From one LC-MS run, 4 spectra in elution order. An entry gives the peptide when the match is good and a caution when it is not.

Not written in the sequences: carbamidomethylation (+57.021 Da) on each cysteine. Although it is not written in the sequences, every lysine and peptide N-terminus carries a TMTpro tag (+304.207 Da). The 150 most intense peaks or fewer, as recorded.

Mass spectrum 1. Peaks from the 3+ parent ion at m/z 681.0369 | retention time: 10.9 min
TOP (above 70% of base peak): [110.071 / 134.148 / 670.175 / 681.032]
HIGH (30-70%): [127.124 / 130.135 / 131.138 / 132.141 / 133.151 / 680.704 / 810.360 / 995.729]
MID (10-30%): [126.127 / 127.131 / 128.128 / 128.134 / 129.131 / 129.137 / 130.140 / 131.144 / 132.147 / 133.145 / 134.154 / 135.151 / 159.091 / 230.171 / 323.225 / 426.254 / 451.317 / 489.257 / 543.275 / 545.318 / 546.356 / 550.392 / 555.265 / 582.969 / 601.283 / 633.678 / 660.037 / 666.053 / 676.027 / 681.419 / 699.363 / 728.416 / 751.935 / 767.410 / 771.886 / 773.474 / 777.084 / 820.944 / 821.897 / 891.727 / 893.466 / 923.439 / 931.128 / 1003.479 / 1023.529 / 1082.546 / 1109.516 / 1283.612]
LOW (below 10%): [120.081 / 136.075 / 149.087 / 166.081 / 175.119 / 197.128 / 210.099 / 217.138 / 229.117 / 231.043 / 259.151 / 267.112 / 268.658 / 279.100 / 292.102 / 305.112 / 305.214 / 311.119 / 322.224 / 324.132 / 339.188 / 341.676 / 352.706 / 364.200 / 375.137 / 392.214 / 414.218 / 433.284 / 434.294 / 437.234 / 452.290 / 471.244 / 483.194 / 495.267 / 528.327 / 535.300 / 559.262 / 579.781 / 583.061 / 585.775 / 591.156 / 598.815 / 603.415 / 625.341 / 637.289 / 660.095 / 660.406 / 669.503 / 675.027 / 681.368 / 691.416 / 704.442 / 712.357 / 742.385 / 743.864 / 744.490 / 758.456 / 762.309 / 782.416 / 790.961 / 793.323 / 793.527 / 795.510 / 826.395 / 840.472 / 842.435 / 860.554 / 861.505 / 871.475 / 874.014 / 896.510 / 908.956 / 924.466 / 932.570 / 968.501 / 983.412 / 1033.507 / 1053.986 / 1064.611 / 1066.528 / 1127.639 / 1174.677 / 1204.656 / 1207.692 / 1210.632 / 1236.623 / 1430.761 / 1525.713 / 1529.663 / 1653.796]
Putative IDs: {"TECDLWHLMVK at M+1": "favoured, 80%"}
Measured neutral mass: 2040.089 Da (M+1 peak)
Labelled peaks: {"451.317": "y1", "535.300": "b2", "810.360": "b4", "923.439": "b5", "1109.516": "b6", "434.294": "y1-NH3", "675.027": "prec-NH3 3+", "110.071": "imm H", "159.091": "imm W", "305.214": "intact tag", "126.127": "reporter", "127.124": "reporter", "127.131": "reporter", "128.128": "reporter", "128.134": "reporter", "129.131": "reporter", "129.137": "reporter", "130.135": "reporter", "130.140": "reporter", "131.138": "reporter", "131.144": "reporter", "132.141": "reporter", "132.147": "reporter", "133.145": "reporter", "133.151": "reporter", "134.148": "reporter", "134.154": "reporter", "135.151": "reporter"}

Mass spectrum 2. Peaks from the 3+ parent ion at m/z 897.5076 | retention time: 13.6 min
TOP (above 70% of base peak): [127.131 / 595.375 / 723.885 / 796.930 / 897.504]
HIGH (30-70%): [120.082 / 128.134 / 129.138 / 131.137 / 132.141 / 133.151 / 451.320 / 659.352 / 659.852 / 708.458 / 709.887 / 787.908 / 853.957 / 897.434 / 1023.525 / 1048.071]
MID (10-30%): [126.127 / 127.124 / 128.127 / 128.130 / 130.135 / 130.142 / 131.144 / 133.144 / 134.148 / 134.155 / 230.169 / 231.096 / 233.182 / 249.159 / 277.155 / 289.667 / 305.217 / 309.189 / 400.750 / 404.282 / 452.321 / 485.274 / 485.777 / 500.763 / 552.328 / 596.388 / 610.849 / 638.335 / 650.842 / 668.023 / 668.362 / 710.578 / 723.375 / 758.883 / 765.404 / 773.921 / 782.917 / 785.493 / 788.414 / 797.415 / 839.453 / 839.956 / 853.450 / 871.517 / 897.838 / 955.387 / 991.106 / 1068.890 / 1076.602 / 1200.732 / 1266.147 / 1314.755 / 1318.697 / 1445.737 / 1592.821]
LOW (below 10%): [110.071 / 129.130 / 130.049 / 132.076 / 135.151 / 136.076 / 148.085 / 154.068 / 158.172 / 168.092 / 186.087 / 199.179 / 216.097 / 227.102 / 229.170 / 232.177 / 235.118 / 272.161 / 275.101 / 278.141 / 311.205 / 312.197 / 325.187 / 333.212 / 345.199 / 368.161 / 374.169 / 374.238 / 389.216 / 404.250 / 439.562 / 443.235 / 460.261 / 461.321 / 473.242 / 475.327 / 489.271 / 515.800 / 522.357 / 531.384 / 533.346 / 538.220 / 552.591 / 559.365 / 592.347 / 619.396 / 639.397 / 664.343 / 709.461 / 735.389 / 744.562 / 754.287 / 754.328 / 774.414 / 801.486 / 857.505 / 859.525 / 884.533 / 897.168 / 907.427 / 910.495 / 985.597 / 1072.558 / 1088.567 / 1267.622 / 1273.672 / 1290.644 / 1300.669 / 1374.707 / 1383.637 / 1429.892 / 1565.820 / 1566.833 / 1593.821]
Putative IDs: {"RPELTETADQFILYLGSK at M+1": "secure, 99%"}
Modifications: only the fixed ones
Measured neutral mass: 2689.501 Da (M+1 peak)
Order taken from the database: P2-L4, T5-E6, T7-D9
Labelled peaks: {"451.320": "y1", "595.375": "y3", "708.458": "y4", "871.517": "y5", "461.321": "b1", "400.750": "b4 2+", "515.800": "b6 2+", "659.352": "b9 2+", "1445.737": "b10", "723.375": "b10 2+", "1592.821": "b11", "796.930": "b11 2+", "853.450": "b12 2+", "1048.071": "b15 2+", "1076.602": "b16 2+", "884.533": "b5-NH3", "1300.669": "b9-NH3", "650.842": "b9-NH3 2+", "787.908": "b11-H2O 2+", "897.168": "prec 3+", "389.216": "internal QFI", "120.082": "imm F", "136.076": "imm Y", "126.127": "reporter", "127.124": "reporter", "127.131": "reporter", "128.127": "reporter", "128.130": "reporter", "128.134": "reporter", "129.130": "reporter", "129.138": "reporter", "130.135": "reporter", "130.142": "reporter", "131.137": "reporter", "131.144": "reporter", "132.141": "reporter", "133.144": "reporter", "133.151": "reporter", "134.148": "reporter", "134.155": "reporter", "135.151": "reporter", "452.321": "y1 isotope", "659.852": "b9 2+ isotope", "709.461": "y4 isotope", "788.414": "b11-H2O 2+ isotope", "853.957": "b12 2+ isotope", "897.504": "prec 3+ isotope", "897.838": "prec 3+ 2nd isotope", "1593.821": "b11 isotope"}

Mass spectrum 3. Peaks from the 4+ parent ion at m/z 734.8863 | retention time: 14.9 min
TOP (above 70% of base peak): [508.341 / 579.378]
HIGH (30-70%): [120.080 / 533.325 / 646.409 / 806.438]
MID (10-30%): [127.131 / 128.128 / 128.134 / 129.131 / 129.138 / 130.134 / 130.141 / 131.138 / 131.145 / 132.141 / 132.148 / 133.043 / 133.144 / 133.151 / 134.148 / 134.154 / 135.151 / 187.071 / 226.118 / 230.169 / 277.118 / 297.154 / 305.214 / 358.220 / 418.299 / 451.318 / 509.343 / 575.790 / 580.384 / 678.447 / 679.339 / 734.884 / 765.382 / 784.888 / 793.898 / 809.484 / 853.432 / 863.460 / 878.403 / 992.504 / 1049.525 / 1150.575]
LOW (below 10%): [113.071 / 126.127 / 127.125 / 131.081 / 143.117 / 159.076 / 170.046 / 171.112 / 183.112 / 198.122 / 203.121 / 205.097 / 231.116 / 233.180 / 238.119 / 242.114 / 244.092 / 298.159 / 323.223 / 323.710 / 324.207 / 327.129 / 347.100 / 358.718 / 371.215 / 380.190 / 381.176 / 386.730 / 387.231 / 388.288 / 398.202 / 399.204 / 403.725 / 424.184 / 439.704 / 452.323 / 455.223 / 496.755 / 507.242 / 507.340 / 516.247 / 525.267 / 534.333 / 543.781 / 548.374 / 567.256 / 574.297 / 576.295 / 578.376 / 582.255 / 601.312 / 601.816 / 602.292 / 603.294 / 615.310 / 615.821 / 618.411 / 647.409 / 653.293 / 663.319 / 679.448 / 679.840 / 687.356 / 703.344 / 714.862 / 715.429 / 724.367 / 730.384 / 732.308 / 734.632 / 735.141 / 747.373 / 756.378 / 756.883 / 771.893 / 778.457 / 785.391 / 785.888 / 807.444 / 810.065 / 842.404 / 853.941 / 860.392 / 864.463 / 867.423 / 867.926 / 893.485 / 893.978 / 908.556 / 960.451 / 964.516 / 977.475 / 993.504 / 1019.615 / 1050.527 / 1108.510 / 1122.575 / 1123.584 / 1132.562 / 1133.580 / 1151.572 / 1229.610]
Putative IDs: {"LDICGEGTPQATGFFEVMVAGK at M+1": "secure, 99%"}
Modifications: only the fixed ones
Measured neutral mass: 2935.516 Da (M+1 peak)
Order taken from the database: P9-E16
Labelled peaks: {"451.318": "y1", "508.341": "y2", "579.378": "y3", "678.447": "y4", "809.484": "y5", "908.556": "y6", "893.485": "y14 2+", "418.299": "b1", "533.325": "b2", "646.409": "b3", "806.438": "b4", "863.460": "b5", "992.504": "b6", "1049.525": "b7", "1150.575": "b8", "1132.562": "b8-H2O", "1229.610": "b9-H2O", "618.411": "a3", "1122.575": "a8", "730.384": "prec-NH3 4+", "734.632": "prec 4+", "131.081": "internal GT-CO", "143.117": "internal VA-CO", "159.076": "internal GT", "171.112": "internal VA", "187.071": "internal GE", "198.122": "internal PQ-CO", "203.121": "internal VM-CO", "205.097": "internal GF", "226.118": "internal PQ", "231.116": "internal VM", "244.092": "internal GEG", "277.118": "internal FE", "297.154": "internal PQA", "347.100": "internal CGE", "398.202": "internal TPQA", "424.184": "internal FFE", "455.223": "internal PQATG", "602.292": "internal PQATGF", "120.080": "imm F", "133.043": "imm C(cam)", "305.214": "intact tag", "126.127": "reporter", "127.125": "reporter", "127.131": "reporter", "128.128": "reporter", "128.134": "reporter", "129.131": "reporter", "129.138": "reporter", "130.134": "reporter", "130.141": "reporter", "131.138": "reporter", "131.145": "reporter", "132.141": "reporter", "132.148": "reporter", "133.144": "reporter", "133.151": "reporter", "134.148": "reporter", "134.154": "reporter", "135.151": "reporter", "298.159": "internal PQA isotope", "399.204": "internal TPQA isotope", "452.323": "y1 isotope", "509.343": "y2 isotope", "534.333": "b2 isotope", "580.384": "y3 isotope", "603.294": "internal PQATGF isotope", "647.409": "b3 isotope", "679.448": "y4 isotope", "734.884": "prec 4+ isotope", "735.141": "prec 4+ 2nd isotope", "807.444": "b4 isotope", "864.463": "b5 isotope", "893.978": "y14 2+ isotope", "993.504": "b6 isotope", "1050.527": "b7 isotope", "1123.584": "a8 isotope", "1151.572": "b8 isotope"}

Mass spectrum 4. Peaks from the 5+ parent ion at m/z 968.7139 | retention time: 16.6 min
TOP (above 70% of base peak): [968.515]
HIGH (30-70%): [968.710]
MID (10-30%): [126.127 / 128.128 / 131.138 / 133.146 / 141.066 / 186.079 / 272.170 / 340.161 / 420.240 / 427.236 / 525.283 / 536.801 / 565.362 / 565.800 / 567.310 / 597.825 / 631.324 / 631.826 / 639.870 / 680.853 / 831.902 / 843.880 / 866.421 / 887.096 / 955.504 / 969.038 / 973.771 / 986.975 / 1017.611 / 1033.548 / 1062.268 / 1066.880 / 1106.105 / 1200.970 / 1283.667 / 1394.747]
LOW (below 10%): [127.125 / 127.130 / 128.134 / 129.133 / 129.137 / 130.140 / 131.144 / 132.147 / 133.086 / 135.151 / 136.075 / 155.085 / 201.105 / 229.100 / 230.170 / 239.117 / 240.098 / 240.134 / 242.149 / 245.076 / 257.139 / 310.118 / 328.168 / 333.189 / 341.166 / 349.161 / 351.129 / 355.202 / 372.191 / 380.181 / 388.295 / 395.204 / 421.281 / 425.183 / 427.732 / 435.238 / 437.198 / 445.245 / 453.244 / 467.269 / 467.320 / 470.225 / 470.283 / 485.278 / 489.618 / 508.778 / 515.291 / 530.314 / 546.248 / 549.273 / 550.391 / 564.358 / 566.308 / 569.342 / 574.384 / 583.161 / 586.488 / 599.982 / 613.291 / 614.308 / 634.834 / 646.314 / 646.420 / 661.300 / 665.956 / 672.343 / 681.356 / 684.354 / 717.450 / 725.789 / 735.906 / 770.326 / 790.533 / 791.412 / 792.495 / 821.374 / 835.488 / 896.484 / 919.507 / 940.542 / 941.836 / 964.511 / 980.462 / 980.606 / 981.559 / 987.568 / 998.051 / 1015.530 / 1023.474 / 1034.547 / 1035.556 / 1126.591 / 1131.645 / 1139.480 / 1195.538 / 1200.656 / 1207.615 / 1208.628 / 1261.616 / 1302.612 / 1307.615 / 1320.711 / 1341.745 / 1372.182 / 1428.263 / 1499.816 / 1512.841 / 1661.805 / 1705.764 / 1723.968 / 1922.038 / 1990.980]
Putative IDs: {"DLIADSNPMVVANAVAALSEISESHPNSNLLDLNPQNINK at M+3": "uncertain, 55%"}
Measured neutral mass: 4838.533 Da (M+3 peak)
Labelled peaks: {"565.362": "y2", "792.495": "y4", "1017.611": "y6", "1131.645": "y7", "1126.591": "y29 3+", "420.240": "b1", "717.450": "b4", "919.507": "b6", "1033.548": "b7", "1341.745": "y9-H2O", "1015.530": "b7-H2O", "964.511": "prec-H2O 5+", "126.127": "reporter", "127.125": "reporter", "127.130": "reporter", "128.128": "reporter", "128.134": "reporter", "129.133": "reporter", "129.137": "reporter", "130.140": "reporter", "131.138": "reporter", "131.144": "reporter", "132.147": "reporter", "133.146": "reporter", "135.151": "reporter", "1034.547": "b7 isotope", "1035.556": "b7 2nd isotope"}

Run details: Sample species: Homo sapiens. The sample: run type: fraction series; material: spinal cord tissue; extract: high-pH reversed-phase peptide fraction; fraction: 06. The proteins underwent trypsin digestion. MS2 spectra: HCD, acquired on Orbitrap Astral.